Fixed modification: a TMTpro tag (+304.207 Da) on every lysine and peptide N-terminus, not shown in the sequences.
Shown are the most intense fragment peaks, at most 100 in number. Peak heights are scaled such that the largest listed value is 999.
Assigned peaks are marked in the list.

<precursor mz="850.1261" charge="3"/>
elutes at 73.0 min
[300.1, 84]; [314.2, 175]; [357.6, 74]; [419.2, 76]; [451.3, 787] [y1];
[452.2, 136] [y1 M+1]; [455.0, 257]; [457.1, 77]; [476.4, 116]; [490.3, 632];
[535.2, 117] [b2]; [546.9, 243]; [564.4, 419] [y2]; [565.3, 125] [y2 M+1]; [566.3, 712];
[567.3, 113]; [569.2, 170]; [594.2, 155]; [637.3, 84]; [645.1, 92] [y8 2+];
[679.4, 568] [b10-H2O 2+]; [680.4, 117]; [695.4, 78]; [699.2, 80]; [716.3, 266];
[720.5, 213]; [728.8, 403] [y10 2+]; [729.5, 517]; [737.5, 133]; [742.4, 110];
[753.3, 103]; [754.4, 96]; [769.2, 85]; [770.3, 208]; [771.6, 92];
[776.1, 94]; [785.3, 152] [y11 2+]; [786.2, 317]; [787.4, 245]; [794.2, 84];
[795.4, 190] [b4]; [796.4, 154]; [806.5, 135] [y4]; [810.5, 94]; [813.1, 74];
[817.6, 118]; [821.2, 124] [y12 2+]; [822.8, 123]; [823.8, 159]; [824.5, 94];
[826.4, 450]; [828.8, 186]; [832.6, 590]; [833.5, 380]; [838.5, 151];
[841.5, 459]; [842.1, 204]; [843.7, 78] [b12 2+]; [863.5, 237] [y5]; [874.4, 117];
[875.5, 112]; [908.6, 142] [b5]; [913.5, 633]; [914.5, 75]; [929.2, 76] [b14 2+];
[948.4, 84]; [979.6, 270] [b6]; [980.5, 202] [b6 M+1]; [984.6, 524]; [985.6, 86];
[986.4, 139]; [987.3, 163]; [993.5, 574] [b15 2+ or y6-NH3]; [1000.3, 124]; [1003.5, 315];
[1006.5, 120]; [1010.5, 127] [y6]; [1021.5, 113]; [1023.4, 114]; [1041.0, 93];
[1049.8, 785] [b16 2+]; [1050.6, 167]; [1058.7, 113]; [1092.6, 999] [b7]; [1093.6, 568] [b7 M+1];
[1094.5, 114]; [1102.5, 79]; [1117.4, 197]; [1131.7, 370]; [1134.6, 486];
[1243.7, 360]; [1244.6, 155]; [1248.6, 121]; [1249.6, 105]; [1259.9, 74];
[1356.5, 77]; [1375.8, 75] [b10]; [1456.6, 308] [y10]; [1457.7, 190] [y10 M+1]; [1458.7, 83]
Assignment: ETPYLALPADYM[Oxidation]GNQLK
Confidence: very strong
Modified residues: oxidation on M12 | Elemental formula: C103[13C]14H184N22[15N]4O34S | Precursor error: +1.0 ppm | Bonds covered: 13 of 16 | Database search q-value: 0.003 | Observed mass: 2547.356 Da | Stretches of unproven order: E1-T2, P3-Y4, P8-A9

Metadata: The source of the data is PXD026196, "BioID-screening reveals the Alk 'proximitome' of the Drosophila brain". Derived from Drosophila melanogaster. The study maps proteins in proximity to the receptor tyrosine kinase Alk in the Drosophila larval brain by in vivo proximity labelling with BirA*, TurboID and miniTurbo fused to endogenous Alk via CRISPR/Cas9 knock-in. Biotinylated proteins were enriched on streptavidin and quantified by multiplexed TMTpro LC-MS/MS against control brains. Proteolysis was carried out with trypsin. Acquisition details: instrument Orbitrap Fusion Lumos, fragmentation CID. Fragment masses are of low resolution, good to about 0.5 m/z.